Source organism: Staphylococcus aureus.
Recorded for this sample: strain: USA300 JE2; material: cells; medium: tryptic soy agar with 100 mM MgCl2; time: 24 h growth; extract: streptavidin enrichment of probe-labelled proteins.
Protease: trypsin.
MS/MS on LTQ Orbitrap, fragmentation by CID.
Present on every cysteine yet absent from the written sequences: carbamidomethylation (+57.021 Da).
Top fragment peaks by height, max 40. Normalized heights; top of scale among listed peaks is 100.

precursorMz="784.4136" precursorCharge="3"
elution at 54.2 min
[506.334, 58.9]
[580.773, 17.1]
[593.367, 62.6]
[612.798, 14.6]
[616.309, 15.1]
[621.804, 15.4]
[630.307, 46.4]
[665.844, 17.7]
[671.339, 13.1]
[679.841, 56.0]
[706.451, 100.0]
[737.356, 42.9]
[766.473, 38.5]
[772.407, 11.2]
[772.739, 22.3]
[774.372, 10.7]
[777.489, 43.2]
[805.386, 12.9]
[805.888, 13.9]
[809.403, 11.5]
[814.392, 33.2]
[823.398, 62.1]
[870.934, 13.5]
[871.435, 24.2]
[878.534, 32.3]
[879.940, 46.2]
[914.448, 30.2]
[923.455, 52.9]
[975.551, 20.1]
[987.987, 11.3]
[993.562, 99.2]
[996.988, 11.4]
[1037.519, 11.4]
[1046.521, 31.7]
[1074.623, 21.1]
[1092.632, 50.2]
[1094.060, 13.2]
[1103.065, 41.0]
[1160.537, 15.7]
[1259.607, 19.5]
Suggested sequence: WVHYGLTSTDVVDTALSFVIK
Est. probability: 99%
Other possibilities: none found
Calculated monoisotopic mass: 2350.2209 Da; Precursor mass error: -0.8 ppm; Bonds covered: 11 of 20; Species: Staphylococcus aureus; Precursor neutral mass: 2350.219 Da
Peak identities:
506.334 y4
593.367 y5
706.451 y6
777.489 y7
878.534 y8
993.562 y9
1092.632 y10
1160.537 b10
580.773 b10++
1259.607 b11
630.307 b11++
679.841 b12++
737.356 b13++
823.398 b15++
879.940 b16++
923.455 b17++
996.988 b18++
1046.521 b19++
1103.065 b20++
975.551 y9-H2O
1074.623 y10-H2O
814.392 b15-H2O++
870.934 b16-H2O++
914.448 b17-H2O++
987.987 b18-H2O++
1037.519 b19-H2O++
1094.060 b20-H2O++
871.435 b16-H2O++ isotope